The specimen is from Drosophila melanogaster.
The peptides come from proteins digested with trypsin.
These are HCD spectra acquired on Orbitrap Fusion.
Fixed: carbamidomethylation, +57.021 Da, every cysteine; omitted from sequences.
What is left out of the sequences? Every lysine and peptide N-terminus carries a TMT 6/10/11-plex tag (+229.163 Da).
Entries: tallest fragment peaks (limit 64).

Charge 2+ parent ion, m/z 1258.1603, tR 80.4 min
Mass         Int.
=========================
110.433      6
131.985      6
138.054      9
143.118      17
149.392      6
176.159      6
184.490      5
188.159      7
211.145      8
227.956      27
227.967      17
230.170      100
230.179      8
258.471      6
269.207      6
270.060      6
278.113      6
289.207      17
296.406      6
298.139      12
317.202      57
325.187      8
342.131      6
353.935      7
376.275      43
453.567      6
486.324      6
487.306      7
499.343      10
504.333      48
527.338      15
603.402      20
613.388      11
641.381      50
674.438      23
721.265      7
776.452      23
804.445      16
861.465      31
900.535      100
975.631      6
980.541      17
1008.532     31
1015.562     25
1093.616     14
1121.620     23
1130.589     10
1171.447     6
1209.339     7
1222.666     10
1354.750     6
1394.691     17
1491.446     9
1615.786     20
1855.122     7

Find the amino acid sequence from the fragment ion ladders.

The precursor ion at m/z 1258.1603 carries charge 2+, so its neutral mass is 2514.306 Da.

y-ion series, C-terminus onward, starting at 19.018 (water plus a proton):
y1 376.275: +357.257 = K(+229.16)
y2 504.333: +128.058 = Q
y3 603.402: +99.069 = V
y4 674.438: +71.036 = A
y6 900.535: +226.097 = perhaps E + P (order unknown)
y7 1015.562: +115.027 = D
y8 1130.589: +115.027 = D
y10 1394.691: +264.102 = perhaps T + Y (order unknown)
Delta (MH+ - last y): 1120.62 = a stretch that the mass alone does not identify

With a proton (1.007) as the starting point, the b ladder from the N-terminus reads:
b1 317.202: +316.195 = S with the terminal +229.16
b3 527.338: +210.136 = perhaps L/I + P (order unknown)
b4 641.381: +114.043 = N
b5 804.445: +163.064 = Y
b6 861.465: +57.020 = G
b7 1008.532: +147.067 = F
b8 1121.620: +113.088 = L/I
b9 1222.666: +101.046 = T
b ion 1615.786: +393.120 = a stretch that the mass alone does not identify

Across the two ladders, b 1222.666 to the complement of y 1130.589: 163.07 = Y

Together the steps give S[gap 210.136]NYGFLTYDD[gap 226.097]AVQK, with each open stretch written as its mass. Each L may be isoleucine.

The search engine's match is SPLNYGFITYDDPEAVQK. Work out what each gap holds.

210.136: PL, 210.137 by calculation
226.097: PE, 226.095 by calculation
Calculated mass 2514.305 Da; observed 2514.306 Da.

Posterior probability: 0.99
Fragment assignments:
376.275	y(1)
504.333	y(2)
603.402	y(3)
674.438	y(4)
900.535	y(6)
1015.562	y(7)
1130.589	y(8)
1394.691	y(10)
317.202	b(1)
527.338	b(3)
641.381	b(4)
804.445	b(5)
861.465	b(6)
1008.532	b(7)
1121.620	b(8)
1222.666	b(9)
1615.786	b(12)
486.324	y(2)-H2O
487.306	y(2)-NH3
289.207	a(1)
499.343	a(3)
613.388	a(4)
776.452	a(5)
980.541	a(7)
1093.616	a(8)
211.145	int. PL
278.113	int. NY
298.139	int. PEA
325.187	int. PLN
342.131	int. DPE
230.170	tag ion